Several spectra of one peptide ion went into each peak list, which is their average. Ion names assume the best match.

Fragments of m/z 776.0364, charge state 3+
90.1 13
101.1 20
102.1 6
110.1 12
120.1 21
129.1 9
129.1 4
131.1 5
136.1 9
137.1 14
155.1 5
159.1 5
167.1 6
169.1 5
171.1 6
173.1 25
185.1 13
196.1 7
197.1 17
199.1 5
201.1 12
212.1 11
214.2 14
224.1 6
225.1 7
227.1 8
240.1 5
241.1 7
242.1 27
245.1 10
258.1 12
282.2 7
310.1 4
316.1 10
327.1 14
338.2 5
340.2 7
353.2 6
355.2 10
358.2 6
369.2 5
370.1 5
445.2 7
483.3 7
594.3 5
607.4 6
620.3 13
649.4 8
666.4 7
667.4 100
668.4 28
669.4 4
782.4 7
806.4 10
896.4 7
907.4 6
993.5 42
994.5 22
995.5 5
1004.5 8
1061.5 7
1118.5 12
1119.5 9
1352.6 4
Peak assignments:
y2^2 +PR(cit)	137.1
b2 +QL	242.1
b3 +L	355.2
b4 +Q	483.3
b12^2	666.4
y1-17	159.1
b2-18	224.1
b2-17	225.1
b3-17	338.2
a1	101.1
a2	214.2
a3	327.1
immonium H	110.1
immonium F	120.1
ID: QLLQELQ(deam)ESFGGPTGEHNSPR(cit)
Est. probability: 65%
Also possible: QLLQELQ(deam)ESFGGPTGEHN(deam)SPR (confidence 15%)
The site of the modification is ambiguous.

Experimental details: The material is from Escherichia coli. Fragmented using HCD. The fragment scans are low resolution (about ±0.5 m/z).